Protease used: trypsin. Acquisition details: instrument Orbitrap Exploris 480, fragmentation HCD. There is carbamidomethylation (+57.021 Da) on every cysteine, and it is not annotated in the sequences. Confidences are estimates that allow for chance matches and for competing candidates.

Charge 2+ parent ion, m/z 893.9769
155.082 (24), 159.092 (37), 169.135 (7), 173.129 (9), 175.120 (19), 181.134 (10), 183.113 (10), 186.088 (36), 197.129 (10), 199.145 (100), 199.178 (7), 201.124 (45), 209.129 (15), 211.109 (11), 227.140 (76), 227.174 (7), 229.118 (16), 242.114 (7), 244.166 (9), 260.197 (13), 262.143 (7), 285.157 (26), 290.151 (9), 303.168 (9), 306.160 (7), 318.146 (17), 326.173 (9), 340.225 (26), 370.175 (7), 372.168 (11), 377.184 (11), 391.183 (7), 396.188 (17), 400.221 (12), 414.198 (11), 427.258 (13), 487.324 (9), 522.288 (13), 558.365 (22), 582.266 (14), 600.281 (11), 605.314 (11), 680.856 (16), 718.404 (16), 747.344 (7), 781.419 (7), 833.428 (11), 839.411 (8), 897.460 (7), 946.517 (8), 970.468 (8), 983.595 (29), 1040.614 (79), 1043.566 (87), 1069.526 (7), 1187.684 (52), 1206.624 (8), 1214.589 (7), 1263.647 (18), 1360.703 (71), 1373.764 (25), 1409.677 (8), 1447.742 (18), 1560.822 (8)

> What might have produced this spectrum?
EVGQWFGPNTIAQVLK
P(correct): 99%

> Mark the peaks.
260.20 = y2, 487.32 = y4, 558.37 = y5, 983.60 = y9, 1040.61 = y10, 1187.68 = y11, 1373.76 = y12, 229.12 = b2, 414.20 = b4, 600.28 = b5, 747.34 = b6, 211.11 = b2-H2O, 396.19 = b4-H2O, 582.27 = b5-H2O, 201.12 = a2, 285.16 = int VGQ, 370.18 = int GPNT, 372.17 = int GQW, 400.22 = int NTIA, 159.09 = imm(W)

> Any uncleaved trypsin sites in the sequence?
No, none.

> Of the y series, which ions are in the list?
y2, y4, y5, y9, y10, y11 and y12.

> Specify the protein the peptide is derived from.
Cysteine protease (A0A8R2LTI3), residues 141 to 156.

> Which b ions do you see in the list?
b2, b4, b5 and b6.